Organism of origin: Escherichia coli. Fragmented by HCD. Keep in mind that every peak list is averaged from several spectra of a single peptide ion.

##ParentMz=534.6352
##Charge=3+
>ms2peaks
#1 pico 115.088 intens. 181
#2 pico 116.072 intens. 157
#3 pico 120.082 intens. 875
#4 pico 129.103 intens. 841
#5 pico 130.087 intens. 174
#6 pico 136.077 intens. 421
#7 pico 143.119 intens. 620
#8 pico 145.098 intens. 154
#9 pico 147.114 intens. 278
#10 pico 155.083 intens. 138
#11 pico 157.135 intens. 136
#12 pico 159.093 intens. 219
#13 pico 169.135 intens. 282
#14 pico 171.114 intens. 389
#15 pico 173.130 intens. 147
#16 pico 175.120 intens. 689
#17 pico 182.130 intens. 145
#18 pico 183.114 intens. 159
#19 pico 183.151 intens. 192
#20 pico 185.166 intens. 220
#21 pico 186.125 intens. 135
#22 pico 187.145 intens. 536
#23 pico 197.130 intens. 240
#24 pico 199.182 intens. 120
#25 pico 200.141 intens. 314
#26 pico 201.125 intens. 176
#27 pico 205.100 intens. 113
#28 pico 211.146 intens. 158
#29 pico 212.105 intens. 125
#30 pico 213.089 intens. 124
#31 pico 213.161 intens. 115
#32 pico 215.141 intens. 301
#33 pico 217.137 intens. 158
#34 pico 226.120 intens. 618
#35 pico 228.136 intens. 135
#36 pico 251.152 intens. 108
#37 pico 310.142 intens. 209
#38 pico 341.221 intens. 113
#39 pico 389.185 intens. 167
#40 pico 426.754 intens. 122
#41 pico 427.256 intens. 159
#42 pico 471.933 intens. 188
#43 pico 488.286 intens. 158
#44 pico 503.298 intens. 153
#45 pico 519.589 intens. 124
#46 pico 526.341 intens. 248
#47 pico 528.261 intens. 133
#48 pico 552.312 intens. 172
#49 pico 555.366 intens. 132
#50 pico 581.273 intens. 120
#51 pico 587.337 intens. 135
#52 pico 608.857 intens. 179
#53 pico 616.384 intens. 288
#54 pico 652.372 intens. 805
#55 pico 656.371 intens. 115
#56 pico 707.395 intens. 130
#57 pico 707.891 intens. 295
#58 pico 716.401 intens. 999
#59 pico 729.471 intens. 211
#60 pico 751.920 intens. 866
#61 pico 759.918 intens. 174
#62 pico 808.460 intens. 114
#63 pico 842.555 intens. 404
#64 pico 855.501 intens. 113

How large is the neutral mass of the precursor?
1600.884 Da, which is the difference m/z − 1.00728 multiplied by 3.

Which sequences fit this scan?
VAQSLQTWRFPLR [99%]

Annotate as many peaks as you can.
[(175.120, "y1"), (488.286, "y7++"), (552.312, "y8++"), (608.857, "y9++"), (652.372, "y10++"), (716.401, "y11++"), (751.920, "y12++"), (171.114, "b2"), (707.395, "y11-H2O++"), (707.891, "y11-NH3++"), (143.119, "a2"), (120.082, "imm F"), (159.093, "imm W")]

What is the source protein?
Glyoxylate/hydroxypyruvate reductase A (ghrA, P75913), residues 151 to 163.